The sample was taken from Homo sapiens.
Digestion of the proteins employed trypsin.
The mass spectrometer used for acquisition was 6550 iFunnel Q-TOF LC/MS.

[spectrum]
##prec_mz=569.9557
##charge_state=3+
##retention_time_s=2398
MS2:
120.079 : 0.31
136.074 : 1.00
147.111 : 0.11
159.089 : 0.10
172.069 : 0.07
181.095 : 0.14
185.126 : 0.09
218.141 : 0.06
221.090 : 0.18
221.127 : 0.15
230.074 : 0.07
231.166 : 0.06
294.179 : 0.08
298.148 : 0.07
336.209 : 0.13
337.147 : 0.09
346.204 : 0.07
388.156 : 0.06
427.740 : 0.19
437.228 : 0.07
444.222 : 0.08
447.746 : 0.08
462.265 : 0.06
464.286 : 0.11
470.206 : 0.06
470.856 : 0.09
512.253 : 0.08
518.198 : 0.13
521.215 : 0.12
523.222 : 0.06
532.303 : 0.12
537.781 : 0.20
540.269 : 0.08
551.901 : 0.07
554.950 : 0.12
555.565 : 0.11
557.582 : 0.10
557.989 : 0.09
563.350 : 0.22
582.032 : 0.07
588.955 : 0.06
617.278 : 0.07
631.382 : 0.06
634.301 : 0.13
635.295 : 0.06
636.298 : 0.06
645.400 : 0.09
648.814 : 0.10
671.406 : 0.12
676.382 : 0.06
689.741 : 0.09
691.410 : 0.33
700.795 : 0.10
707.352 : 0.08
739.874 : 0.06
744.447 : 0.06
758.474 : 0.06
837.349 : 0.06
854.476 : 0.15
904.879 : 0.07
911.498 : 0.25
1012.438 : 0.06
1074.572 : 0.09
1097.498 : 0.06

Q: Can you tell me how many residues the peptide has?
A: 15 amino acid residues.

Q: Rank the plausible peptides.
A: FGNAMLYGYQVGLFK, probability 0.99

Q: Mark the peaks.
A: 136.074 is imm Y, 691.410 is y6, 120.079 is imm F, 911.498 is y8, 563.350 is y5, 537.781 is y9 2+, 427.740 is y7 2+, 221.090 is int(YG), 854.476 is y7, 634.301 is b6, 521.215 is b5, 147.111 is y1, 464.286 is y4, 1074.572 is y9, 294.179 is y2, 447.746 is y8-NH3 2+, 617.278 is b6-NH3, 172.069 is int(GN), 346.204 is y6 2+, 837.349 is b8-NH3

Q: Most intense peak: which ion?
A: The peak at m/z 136.074 is assigned to imm Y, which represents the immonium ion of tyrosine.